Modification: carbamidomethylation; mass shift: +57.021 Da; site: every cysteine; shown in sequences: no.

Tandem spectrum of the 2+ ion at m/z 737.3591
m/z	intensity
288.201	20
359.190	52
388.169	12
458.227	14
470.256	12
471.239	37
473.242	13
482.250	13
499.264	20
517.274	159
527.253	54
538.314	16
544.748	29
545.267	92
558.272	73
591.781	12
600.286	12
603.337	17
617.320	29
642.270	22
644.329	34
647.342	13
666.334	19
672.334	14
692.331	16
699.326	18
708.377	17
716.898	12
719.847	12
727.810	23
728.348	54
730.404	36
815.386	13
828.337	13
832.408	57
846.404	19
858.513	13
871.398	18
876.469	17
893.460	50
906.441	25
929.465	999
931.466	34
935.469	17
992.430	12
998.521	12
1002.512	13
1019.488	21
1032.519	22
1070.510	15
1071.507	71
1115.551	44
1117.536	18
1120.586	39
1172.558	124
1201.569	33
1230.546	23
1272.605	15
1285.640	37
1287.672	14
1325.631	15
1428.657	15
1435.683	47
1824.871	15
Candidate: STLGWPNDTVDLR, 99%
Precursor mass error: -15.1 ppm; Explained intensity: 67%; Bond coverage: 8 of 12; Source protein: Valine--tRNA ligase, mitochondrial (PDIGIT_LOCUS2182, A0A9W4XL70); Measured neutral mass: 1472.704 Da; Residues whose order the peaks leave open: S1-T2, N7-D8, T9-V10, L12-R13
Peaks accounted for:
288.201	20	y2
359.190	52	b4
388.169	12	n/a
458.227	14	n/a
470.256	12	n/a
471.239	37	n/a
473.242	13	n/a
482.250	13	n/a
499.264	20	n/a
517.274	159	a5
527.253	54	b5-H2O
538.314	16	n/a
544.748	29	n/a
545.267	92	b5
558.272	73	y9++
591.781	12	n/a
600.286	12	n/a
603.337	17	y5
617.320	29	n/a
642.270	22	internal PNDTVD
644.329	34	n/a
647.342	13	n/a
666.334	19	n/a
672.334	14	n/a
692.331	16	n/a
699.326	18	n/a
708.377	17	n/a
716.898	12	n/a
719.847	12	n/a
727.810	23	n/a
728.348	54	prec-H2O++
730.404	36	n/a
815.386	13	y7-NH3
828.337	13	n/a
832.408	57	y7
846.404	19	n/a
858.513	13	n/a
871.398	18	b8
876.469	17	n/a
893.460	50	n/a
906.441	25	n/a
929.465	999	y8
931.466	34	n/a
935.469	17	n/a
992.430	12	n/a
998.521	12	n/a
1002.512	13	n/a
1019.488	21	n/a
1032.519	22	n/a
1070.510	15	n/a
1071.507	71	b10
1115.551	44	y9
1117.536	18	n/a
1120.586	39	n/a
1172.558	124	y10
1201.569	33	n/a
1230.546	23	n/a
1272.605	15	n/a
1285.640	37	y11
1287.672	14	n/a
1325.631	15	n/a
1428.657	15	n/a
1435.683	47	n/a
1824.871	15	n/a

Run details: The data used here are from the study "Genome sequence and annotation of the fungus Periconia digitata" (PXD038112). The sample under study is from Periconia digitata. Conditions of this sample: strain: Y3 (CNCM I-4278); material: mycelium. Protein digestion was performed with trypsin. Acquired on timsTOF Pro.